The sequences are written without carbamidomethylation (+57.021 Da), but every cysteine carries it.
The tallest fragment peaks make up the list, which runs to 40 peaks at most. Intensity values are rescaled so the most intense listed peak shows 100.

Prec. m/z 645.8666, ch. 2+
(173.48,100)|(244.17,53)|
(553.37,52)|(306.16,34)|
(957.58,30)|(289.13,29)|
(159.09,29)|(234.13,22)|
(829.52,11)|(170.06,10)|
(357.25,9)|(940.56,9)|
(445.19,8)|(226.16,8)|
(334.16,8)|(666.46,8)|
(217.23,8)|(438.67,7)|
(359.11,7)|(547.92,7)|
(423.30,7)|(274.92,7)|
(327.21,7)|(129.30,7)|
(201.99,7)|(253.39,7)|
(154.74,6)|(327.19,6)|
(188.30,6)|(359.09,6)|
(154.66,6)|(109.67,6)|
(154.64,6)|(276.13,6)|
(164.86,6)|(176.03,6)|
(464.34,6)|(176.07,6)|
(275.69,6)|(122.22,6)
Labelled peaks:
y(2) 244.17
y(3) 357.25
y(5) 553.37
y(6) 666.46
y(7) 829.52
y(8) 957.58
b(2) 334.16
y(2)-18 226.16
y(8)-17 940.56
b(3)-17 445.19
a(2) 306.16
FQ internal 276.13
LPVL internal 423.30
immonium W 159.09
Candidate: WFQYLPVLPK
Probability correct: 0.99
Not ruled out: n/a
Modified residues: none
Error: +1.1 ppm
Explained intensity: 47%
Cleavages seen: 6 of 9
Species: Nitratidesulfovibrio vulgaris

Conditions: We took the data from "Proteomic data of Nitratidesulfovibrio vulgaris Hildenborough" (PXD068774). The sample analysed here came from Nitratidesulfovibrio vulgaris str. Hildenborough. The study examines how the sulfonamide antibiotic sulfamethoxazole (SMX) affects the physiology and proteome of the sulfate-reducing bacterium Nitratidesulfovibrio vulgaris Hildenborough, which transforms SMX anaerobically. Triplicate cultures grown on hydrogen plus acetate with sulfate, with or without 100 µM SMX, and SMX cultures grown with lactate and sulfate were harvested in stationary phase for label-free shotgun proteomics. Conditions of this sample: strain: Hildenborough DSM 644; material: whole cell pellet; treatment: no sulfamethoxazole; dose: 0 µM; medium: hydrogen, acetate, sulfate; time: day 31, late stationary phase; extract: tryptic digest of crude extract. Proteolytic enzyme: trypsin. Instrument: Orbitrap Fusion; fragmentation: HCD.